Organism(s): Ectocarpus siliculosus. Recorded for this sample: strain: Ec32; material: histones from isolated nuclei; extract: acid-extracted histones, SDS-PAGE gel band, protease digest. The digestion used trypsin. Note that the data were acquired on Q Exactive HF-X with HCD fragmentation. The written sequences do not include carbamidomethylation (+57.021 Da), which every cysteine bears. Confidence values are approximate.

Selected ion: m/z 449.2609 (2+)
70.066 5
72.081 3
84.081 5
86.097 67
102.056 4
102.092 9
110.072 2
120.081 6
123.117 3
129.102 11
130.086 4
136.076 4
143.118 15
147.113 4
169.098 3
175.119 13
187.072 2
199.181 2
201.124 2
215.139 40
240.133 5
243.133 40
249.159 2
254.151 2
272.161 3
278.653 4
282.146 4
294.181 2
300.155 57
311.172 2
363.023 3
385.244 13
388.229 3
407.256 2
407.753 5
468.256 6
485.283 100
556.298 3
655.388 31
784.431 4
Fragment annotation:
m/z 175.119: y1
m/z 388.229: y4
m/z 485.283: y5
m/z 655.388: y7
m/z 784.431: y8
m/z 243.133: b2
m/z 300.155: b3
m/z 468.256: y5-NH3
m/z 282.146: b3-H2O
m/z 215.139: a2
m/z 272.161: a3
m/z 169.098: int. PA
m/z 187.072: int. EG
m/z 240.133: int. PAA
m/z 311.172: int. PAAA
m/z 70.066: imm P
m/z 86.097: imm L/I
m/z 102.056: imm E
What it could be:
1. LEGIPAAAR | very high, 99%
Modifications: none
Monoisotopic mass: 896.5080 Da
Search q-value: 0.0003
Protein match: Chaperone protein DnaK (dnaK, D1J774)
Residues: 458-466
Taxon: Ectocarpus siliculosus
Measured neutral mass: 896.507 Da
Order taken from the database: none